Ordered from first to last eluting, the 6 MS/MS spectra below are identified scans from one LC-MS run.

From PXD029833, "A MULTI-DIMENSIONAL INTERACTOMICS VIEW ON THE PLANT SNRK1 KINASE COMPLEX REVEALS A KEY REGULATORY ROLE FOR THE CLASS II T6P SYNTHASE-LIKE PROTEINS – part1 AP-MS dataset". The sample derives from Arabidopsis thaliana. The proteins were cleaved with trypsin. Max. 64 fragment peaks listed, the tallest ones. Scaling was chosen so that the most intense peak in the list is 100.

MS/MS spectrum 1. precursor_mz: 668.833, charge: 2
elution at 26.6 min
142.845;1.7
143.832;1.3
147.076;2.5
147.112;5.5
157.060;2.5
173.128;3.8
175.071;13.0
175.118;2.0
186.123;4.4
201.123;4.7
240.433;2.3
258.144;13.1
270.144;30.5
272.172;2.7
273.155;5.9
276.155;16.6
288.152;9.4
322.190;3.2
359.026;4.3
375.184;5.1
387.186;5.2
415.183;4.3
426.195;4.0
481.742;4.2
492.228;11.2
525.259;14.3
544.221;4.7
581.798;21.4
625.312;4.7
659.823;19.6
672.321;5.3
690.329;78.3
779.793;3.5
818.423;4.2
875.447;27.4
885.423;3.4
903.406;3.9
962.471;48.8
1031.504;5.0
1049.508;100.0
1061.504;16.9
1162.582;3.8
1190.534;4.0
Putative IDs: {"SSISSGKPTSEEK": "almost certain, 99%"}
Chemical formula: C54H93N15O24
Calculated mass: 1335.6518 Da
Residues the ladder does not order: P8-T9, S10-E11
Peak assignments: [(147.08, "a2"), (147.11, "y1"), (157.06, "b2-H2O"), (173.13, "int. SI-CO"), (175.07, "b2"), (186.12, "int. GK"), (201.12, "int. SI"), (258.14, "y2-H2O"), (270.14, "b3-H2O"), (273.16, "int. SGK"), (276.16, "y2"), (288.15, "b3"), (375.18, "b4"), (387.19, "y3-H2O"), (415.18, "int. PTSE"), (481.74, "y9^2+"), (492.23, "y4"), (525.26, "y10^2+"), (544.22, "int. PTSEE"), (581.80, "y11^2+"), (625.31, "y12^2+"), (659.82, "precursor-H2O^2+"), (672.32, "y6-H2O"), (690.33, "y6"), (818.42, "y7"), (875.45, "y8"), (962.47, "y9"), (1031.50, "y10-H2O"), (1049.51, "y10"), (1061.50, "b11"), (1162.58, "y11"), (1190.53, "b12")]

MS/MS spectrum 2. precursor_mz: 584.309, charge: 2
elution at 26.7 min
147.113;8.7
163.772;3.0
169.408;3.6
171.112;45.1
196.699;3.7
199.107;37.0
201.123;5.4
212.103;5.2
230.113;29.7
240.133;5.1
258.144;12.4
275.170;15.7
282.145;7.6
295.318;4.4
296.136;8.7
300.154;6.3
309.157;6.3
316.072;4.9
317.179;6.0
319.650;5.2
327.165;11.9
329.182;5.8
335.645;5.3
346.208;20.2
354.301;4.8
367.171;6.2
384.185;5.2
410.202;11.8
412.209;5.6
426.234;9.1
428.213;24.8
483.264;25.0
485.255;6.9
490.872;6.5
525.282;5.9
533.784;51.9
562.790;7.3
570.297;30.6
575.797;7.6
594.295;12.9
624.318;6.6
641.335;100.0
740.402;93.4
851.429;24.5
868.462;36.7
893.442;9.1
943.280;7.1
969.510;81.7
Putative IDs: {"TPTQVASHAQK": "almost certain, 99%"}
Chemical formula: C49H82N16O17
Calculated mass: 1166.6044 Da
Residues the ladder does not order: none
Peak assignments: [(147.11, "y1"), (171.11, "a2"), (199.11, "b2"), (212.10, "int. TQ-H2O"), (230.11, "int. TQ"), (258.14, "y2-NH3"), (275.17, "y2"), (282.15, "b3-H2O"), (296.14, "int. ASH"), (300.15, "b3"), (309.16, "int. PTQ-H2O"), (327.17, "int. PTQ"), (329.18, "y3-NH3"), (346.21, "y3"), (367.17, "int. ASHA"), (410.20, "b4-H2O"), (426.23, "int. PTQV"), (428.21, "b4"), (483.26, "y4"), (485.26, "y9^2+"), (533.78, "y10^2+"), (570.30, "y5"), (575.80, "precursor-NH3^2+"), (641.34, "y6"), (740.40, "y7"), (851.43, "y8-NH3"), (868.46, "y8"), (893.44, "b9"), (969.51, "y9")]

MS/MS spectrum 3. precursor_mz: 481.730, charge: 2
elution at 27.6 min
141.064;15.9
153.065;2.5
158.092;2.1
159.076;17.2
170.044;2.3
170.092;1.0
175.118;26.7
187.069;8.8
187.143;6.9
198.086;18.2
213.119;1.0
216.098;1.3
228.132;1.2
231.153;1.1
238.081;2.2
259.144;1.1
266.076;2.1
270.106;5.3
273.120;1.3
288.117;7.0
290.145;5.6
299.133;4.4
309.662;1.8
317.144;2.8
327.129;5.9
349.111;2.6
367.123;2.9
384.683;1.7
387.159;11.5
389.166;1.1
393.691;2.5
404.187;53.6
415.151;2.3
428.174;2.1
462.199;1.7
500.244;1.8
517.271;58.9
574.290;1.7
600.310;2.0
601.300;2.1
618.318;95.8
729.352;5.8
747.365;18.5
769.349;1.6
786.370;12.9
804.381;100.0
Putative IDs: {"GTGETINDR": "almost certain, 99%"}
Chemical formula: C37H63N13O17
Calculated mass: 961.4465 Da
Residues the ladder does not order: G1-T2
Peak assignments: [(141.06, "b2-H2O"), (158.09, "y1-NH3"), (159.08, "b2"), (175.12, "y1"), (187.07, "int. GE"), (198.09, "b3-H2O"), (216.10, "b3"), (228.13, "int. IN"), (270.11, "int. TGE-H2O"), (273.12, "y2-NH3"), (288.12, "int. TGE"), (290.15, "y2"), (309.66, "y5^2+"), (327.13, "b4-H2O"), (387.16, "y3-NH3"), (389.17, "int. TGET"), (393.69, "y7-H2O^2+"), (404.19, "y3"), (428.17, "b5-H2O"), (500.24, "y4-NH3"), (517.27, "y4"), (600.31, "y5-H2O"), (618.32, "y5"), (729.35, "y6-H2O"), (747.37, "y6"), (786.37, "y7-H2O"), (804.38, "y7")]

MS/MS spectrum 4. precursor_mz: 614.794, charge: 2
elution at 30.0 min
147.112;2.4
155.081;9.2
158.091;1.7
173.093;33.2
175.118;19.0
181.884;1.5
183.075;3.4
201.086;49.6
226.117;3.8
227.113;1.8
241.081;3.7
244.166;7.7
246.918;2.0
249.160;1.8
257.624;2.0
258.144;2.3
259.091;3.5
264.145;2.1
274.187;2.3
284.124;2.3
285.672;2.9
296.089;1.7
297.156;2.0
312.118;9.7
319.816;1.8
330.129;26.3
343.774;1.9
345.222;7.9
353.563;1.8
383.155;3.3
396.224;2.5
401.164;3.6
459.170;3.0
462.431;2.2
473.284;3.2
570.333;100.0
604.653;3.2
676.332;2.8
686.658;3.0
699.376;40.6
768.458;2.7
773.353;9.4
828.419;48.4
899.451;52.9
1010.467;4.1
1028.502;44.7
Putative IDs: {"AEEAEEPQAVR": "almost certain, 99%"}
Chemical formula: C50H81N15O21
Calculated mass: 1227.5731 Da
Residues the ladder does not order: A1-E2
Peak assignments: [(158.09, "y1-NH3"), (173.09, "a2"), (175.12, "y1"), (183.08, "b2-H2O"), (201.09, "b2"), (226.12, "int. PQ"), (241.08, "int. EE-H2O"), (259.09, "int. EE"), (274.19, "y2"), (285.67, "y5^2+"), (297.16, "int. PQA"), (312.12, "b3-H2O"), (330.13, "b3"), (345.22, "y3"), (383.16, "b4-H2O"), (396.22, "int. PQAV"), (401.16, "b4"), (459.17, "int. EEAE"), (473.28, "y4"), (570.33, "y5"), (699.38, "y6"), (828.42, "y7"), (899.45, "y8"), (1028.50, "y9")]

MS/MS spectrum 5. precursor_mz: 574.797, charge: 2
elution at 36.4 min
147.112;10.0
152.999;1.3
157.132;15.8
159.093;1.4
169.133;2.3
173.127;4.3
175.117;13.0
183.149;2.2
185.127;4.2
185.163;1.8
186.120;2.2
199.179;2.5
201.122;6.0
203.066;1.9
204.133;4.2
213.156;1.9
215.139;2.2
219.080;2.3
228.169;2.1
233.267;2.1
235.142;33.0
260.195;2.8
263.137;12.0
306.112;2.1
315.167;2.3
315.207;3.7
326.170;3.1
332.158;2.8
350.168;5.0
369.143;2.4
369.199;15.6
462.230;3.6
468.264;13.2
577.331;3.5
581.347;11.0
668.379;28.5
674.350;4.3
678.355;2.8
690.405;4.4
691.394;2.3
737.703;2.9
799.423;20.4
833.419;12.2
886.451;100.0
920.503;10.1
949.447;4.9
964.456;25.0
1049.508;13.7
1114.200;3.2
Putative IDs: {"VYSMSLVGHR": "almost certain, 99%"}
Chemical formula: C50H81N15O14S
Calculated mass: 1147.5808 Da
From protein: Mitotic checkpoint protein BUB3.1 (BUB3.1, Q9LJN8)
Organism: Arabidopsis thaliana
Residues the ladder does not order: G8-H9
Peak assignments: [(173.13, "int. SL-CO"), (175.12, "y1"), (185.16, "int. LV-CO"), (201.12, "int. SL"), (213.16, "int. LV"), (219.08, "int. SM"), (235.14, "a2"), (263.14, "b2"), (306.11, "int. SMS"), (332.16, "b3-H2O"), (350.17, "b3"), (369.20, "y3"), (468.26, "y4"), (581.35, "y5"), (668.38, "y6"), (799.42, "y7"), (886.45, "y8"), (1049.51, "y9")]

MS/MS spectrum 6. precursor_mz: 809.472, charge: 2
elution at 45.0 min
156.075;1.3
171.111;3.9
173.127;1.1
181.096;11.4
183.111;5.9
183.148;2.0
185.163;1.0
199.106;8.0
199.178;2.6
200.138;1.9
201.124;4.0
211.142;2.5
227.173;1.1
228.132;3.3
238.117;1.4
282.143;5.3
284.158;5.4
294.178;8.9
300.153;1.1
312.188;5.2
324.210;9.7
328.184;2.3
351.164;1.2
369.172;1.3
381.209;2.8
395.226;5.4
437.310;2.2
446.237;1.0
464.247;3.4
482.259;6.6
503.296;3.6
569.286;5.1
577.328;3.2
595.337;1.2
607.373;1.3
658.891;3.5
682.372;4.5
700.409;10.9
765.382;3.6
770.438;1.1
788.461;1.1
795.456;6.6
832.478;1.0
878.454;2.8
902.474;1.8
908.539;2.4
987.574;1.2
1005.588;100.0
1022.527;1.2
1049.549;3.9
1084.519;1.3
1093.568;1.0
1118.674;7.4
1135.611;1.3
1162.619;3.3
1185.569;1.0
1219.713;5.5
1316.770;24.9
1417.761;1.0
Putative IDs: {"ISTPTIPILLSTYAK": "highly likely, 90%"}
Chemical formula: C76H128N16O22
Calculated mass: 1616.9389 Da
Residues the ladder does not order: I1-S2, Y13-K15
Peak assignments: [(171.11, "int. TP-CO"), (173.13, "a2"), (181.10, "int. TP-H2O"), (183.11, "b2-H2O"), (183.15, "int. IP-CO"), (199.11, "int. TP"), (199.18, "int. IL-CO"), (200.14, "y2-H2O"), (201.12, "b2"), (211.14, "int. IP"), (227.17, "int. IL"), (282.14, "int. TPT-H2O"), (284.16, "b3-H2O"), (294.18, "int. PTI-H2O"), (300.15, "int. TPT"), (312.19, "int. PTI"), (381.21, "y3"), (437.31, "int. IPIL"), (464.25, "y4-H2O"), (482.26, "y4"), (503.30, "y9^2+"), (569.29, "y5"), (595.34, "b6-H2O"), (658.89, "y12^2+"), (682.37, "y6"), (700.41, "y13-H2O^2+"), (795.46, "y7"), (908.54, "y8"), (987.57, "y9-H2O"), (1005.59, "y9"), (1118.67, "y10"), (1219.71, "y11"), (1316.77, "y12")]